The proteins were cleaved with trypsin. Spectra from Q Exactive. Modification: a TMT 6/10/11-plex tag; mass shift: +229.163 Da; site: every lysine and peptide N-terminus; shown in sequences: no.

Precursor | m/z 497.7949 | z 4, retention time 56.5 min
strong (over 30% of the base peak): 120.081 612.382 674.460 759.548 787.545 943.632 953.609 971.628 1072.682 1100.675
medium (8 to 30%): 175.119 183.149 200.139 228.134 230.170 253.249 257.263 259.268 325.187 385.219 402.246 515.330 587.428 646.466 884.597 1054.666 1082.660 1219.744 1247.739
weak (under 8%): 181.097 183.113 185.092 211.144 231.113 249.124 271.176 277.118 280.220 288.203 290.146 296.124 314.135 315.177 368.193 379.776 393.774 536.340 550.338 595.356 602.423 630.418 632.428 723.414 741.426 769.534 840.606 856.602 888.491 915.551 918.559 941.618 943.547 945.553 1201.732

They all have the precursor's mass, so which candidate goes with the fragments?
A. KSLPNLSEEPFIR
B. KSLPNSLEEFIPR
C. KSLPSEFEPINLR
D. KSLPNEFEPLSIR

Choose C, KSLPSEFEPINLR. b and y ions matched: 6 for A, 5 for B, 14 for C and 6 for D.

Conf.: firm
Labelled peaks:
- F immonium, 120.08
- y1, 175.12
- int(LP-28), 183.15
- int(PS), 185.09
- int(IN-28), 200.14
- int(LP), 211.14
- int(IN), 228.13
- intact tag, 230.17
- int(EF-28), 249.12
- y2-17, 271.18
- int(EF), 277.12
- y2, 288.20
- int(PSE-18), 296.12
- int(PSE), 314.14
- int(PIN), 325.19
- y3-17, 385.22
- y3, 402.25
- y4, 515.33
- b1, 587.43
- y5-17, 595.36
- y5, 612.38
- a2, 646.47
- b2, 674.46
- y6-18, 723.41
- y6, 741.43
- a3, 759.55
- b3-18, 769.53
- b3, 787.55
- a4, 856.60
- b4, 884.60
- y7, 888.49
- a5, 943.63
- b5, 971.63
- a6, 1072.68
- b6-18, 1082.66
- b6, 1100.68
- a7, 1219.74
- b7, 1247.74